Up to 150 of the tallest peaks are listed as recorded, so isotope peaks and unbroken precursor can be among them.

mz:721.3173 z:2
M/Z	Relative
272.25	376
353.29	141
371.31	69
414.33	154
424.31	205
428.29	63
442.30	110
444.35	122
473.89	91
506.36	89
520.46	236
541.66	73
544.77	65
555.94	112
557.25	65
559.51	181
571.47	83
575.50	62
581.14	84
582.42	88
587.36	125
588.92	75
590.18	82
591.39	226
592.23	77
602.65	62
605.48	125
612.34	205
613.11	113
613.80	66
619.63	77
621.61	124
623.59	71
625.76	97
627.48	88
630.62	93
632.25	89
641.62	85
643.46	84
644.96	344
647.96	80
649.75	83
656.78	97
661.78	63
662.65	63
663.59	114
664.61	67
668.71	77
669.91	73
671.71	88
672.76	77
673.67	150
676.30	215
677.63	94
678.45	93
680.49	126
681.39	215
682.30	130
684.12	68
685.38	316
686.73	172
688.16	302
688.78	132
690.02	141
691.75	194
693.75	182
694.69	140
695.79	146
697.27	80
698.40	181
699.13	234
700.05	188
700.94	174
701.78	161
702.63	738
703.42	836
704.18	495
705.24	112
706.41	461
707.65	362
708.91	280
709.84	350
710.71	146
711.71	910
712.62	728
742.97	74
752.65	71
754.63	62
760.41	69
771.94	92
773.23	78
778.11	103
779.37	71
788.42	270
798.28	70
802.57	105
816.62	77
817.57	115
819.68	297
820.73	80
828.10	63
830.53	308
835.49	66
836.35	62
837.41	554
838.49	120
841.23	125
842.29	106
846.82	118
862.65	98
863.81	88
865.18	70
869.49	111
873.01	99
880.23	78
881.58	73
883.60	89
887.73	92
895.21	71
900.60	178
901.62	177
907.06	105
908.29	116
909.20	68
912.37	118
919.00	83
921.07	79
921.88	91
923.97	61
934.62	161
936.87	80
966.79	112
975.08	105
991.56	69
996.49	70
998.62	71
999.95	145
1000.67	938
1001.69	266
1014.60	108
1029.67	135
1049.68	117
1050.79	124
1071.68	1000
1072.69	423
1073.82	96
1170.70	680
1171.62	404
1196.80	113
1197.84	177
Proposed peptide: EAAVAYDYDGDPR 99%
Mods: none | Calculated monoisotopic mass: 1440.6157 Da | Precursor error: +3.0 ppm | Matched intensity: 24% | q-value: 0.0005 | Residues the ladder does not order: E1-A3, D7-Y8, G10-R13
Explained peaks: 444.35 = y4, 559.51 = y5, 837.41 = y7, 1000.67 = y8, 1071.68 = y9, 1170.70 = y10, 371.31 = b4, 442.30 = b5, 605.48 = b6, 883.60 = b8, 998.62 = b9, 353.29 = b4-H2O, 424.31 = b5-H2O, 587.36 = b6-H2O, 414.33 = a5, 272.25 = y2 or b3, 838.49 = y7 13C, 1001.69 = y8 13C, 1072.69 = y9 13C, 1171.62 = y10 13C

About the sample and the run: Taxon: Selaginella moellendorffii. Digestion: trypsin. The instrument was Orbitrap Fusion Lumos. Expect fragment mass errors of up to 0.5 m/z.